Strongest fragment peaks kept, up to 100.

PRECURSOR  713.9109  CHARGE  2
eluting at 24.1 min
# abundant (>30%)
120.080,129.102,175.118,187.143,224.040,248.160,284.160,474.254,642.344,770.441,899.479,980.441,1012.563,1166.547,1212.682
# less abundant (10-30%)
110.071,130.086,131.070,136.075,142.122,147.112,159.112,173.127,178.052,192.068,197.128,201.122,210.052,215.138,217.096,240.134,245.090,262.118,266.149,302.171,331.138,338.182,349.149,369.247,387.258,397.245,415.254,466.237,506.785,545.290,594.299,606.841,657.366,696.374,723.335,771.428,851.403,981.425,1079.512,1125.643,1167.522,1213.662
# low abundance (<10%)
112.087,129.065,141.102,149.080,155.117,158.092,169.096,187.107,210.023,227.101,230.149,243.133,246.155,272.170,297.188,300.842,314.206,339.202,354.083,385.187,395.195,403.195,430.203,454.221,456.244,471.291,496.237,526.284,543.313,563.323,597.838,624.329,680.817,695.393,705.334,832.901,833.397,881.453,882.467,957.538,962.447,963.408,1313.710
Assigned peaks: y1 = 147.112; y2 = 248.160; y4 = 474.254; y5 = 545.290; y6 = 642.344; y7 = 770.441; y8 = 899.479; y9 = 1012.563; y9++ = 506.785; y10 = 1125.643; y10++ = 563.323; y11 = 1212.682; y11++ = 606.841; y12++ = 657.366; b2 = 215.138; b3 = 302.171; b4 = 415.254; y1-H2O = 129.102; y1-NH3 = 130.086; y2-H2O = 230.149; y4-H2O = 456.244; y6-H2O = 624.329; y11-H2O++ = 597.838; b2-H2O = 197.128; b3-H2O = 284.160; b4-H2O = 397.245; a2 = 187.143; a4 = 387.258; int(PA-CO) = 141.102; int(PA) = 169.096; int(SI-CO) = 173.127; int(SI) = 201.122; int(PE) = 227.101; int(IE) = 243.133; int(PAP) = 266.149; int(SII) = 314.206; int(PAPET) = 496.237
Top hit: ITSIIEKPAPETK
Match confidence: near certain, 99%
Mods: none
Molecular formula: C64H111N15O21
Calculated mass: 1425.8079 Da
Backbone bonds with an ion: 11 of 12
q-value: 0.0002
Observed mass: 1425.807 Da
Order not shown by the fragments: P10-E11
Probably mixed in: FNSVEQEQQYR (2+), giving y1 = 175.118; b2 = 262.118; y2 = 338.182; b3 = 349.149; y3 = 466.237; y4 = 594.299; y5 = 723.335; y7 = 980.441; y8 = 1079.512; y9 = 1166.547

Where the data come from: For digestion, trypsin was used. Spectrometer: Q Exactive HF.